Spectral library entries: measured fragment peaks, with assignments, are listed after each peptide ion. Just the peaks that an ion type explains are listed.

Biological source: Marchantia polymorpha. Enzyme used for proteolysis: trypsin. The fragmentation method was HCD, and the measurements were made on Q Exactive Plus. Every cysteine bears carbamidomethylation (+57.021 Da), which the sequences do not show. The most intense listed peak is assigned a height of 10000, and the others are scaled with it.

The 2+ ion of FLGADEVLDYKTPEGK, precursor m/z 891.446
	120.079=4775 = Imm-F
	136.073=3359 = Imm-Y
	204.134=3920 = y2
	229.118=2306 = internal EV
	233.165=8793 = a2
	244.093=2217 = internal GAD
	261.159=3930 = b2
	318.181=3787 = b3
	357.178=5573 = internal LGAD
	361.223=1095 = a4
	373.136=1109 = internal GADE
	389.218=1264 = b4
	430.229=10000 = y4
	486.230=1062 = b5-H2O
	504.242=1791 = b5
	531.277=4755 = y5
	659.372=2580 = y6
	704.362=1086 = a7
	732.355=1914 = b7
	761.373=7178 = y14 2+
	817.917=2185 = y15 2+
	822.434=4925 = y7
	882.447=2292 = p-H2O 2+
	937.462=5286 = y8
	960.464=1282 = b9
	1050.545=7900 = y9
	1278.656=2190 = y11
	1352.674=2829 = b12
	1393.677=3596 = y12
	1521.744=4867 = y14
Conf.: 0.90

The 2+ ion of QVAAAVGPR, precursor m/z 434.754
	101.072=949 = a1
	115.087=710 = internal AA-CO
	143.082=961 = internal AA
	158.093=383 = y1-NH3
	175.119=1868 = y1
	200.139=3689 = a2
	210.124=1837 = b2-H2O
	211.107=619 = b2-NH3
	214.118=418 = internal AAA
	228.135=908 = b2
	254.150=385 = internal VGP
	255.146=505 = y2-NH3
	272.170=413 = y2
	281.161=662 = b3-H2O
	282.145=2573 = b3-NH3
	299.173=360 = b3
	312.166=984 = y3-NH3
	325.188=622 = internal AVGP
	329.193=3271 = y3
	352.198=424 = b4-H2O
	353.182=2146 = b4-NH3
	411.235=356 = y4-NH3
	423.236=323 = b5-H2O
	424.219=729 = b5-NH3
	425.748=7236 = p-H2O 2+
	428.262=3137 = y4
	499.299=4587 = y5
	570.336=3452 = y6
	641.373=10000 = y7
	740.438=616 = y8
Conf.: 0.99

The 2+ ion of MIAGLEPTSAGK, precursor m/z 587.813
	104.053=1295 = Imm-M
	129.102=1005 = y1-H2O
	130.086=640 = y1-NH3
	147.112=1539 = y1
	217.136=10000 = a2
	242.150=629 = internal IAG
	245.131=2416 = b2
	316.168=497 = b3
	362.203=521 = y4
	371.189=374 = internal AGLE
	373.189=387 = b4
	560.303=3572 = y6
	615.309=395 = b6
	689.344=996 = y7
	802.426=580 = y8
	859.450=1925 = y9
	930.487=5830 = y10
Conf.: 0.99

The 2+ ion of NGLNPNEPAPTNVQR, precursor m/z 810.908
	172.071=2302 = b2
	175.119=1301 = y1
	212.102=1288 = internal NP
	228.134=610 = internal LN
	257.161=1052 = a3
	267.147=388 = b3-H2O
	268.128=812 = b3-NH3
	285.155=3795 = b3
	303.177=484 = y2
	341.144=2044 = internal PNE
	381.192=422 = b4-H2O
	382.170=808 = b4-NH3
	399.197=1769 = b4
	402.247=372 = y3
	441.744=621 = y8 2+
	455.186=760 = internal NPNE
	602.804=770 = y11-H2O 2+
	611.811=2560 = y11 2+
	617.331=384 = y5
	668.829=544 = y12 2+
	714.387=2478 = y6
	722.308=667 = b7-NH3
	739.334=669 = b7
	785.423=686 = y7
	882.475=10000 = y8
	1011.513=1375 = y9
	1125.553=839 = y10
	1222.619=8112 = y11
	1336.649=1283 = y12
Conf.: 0.99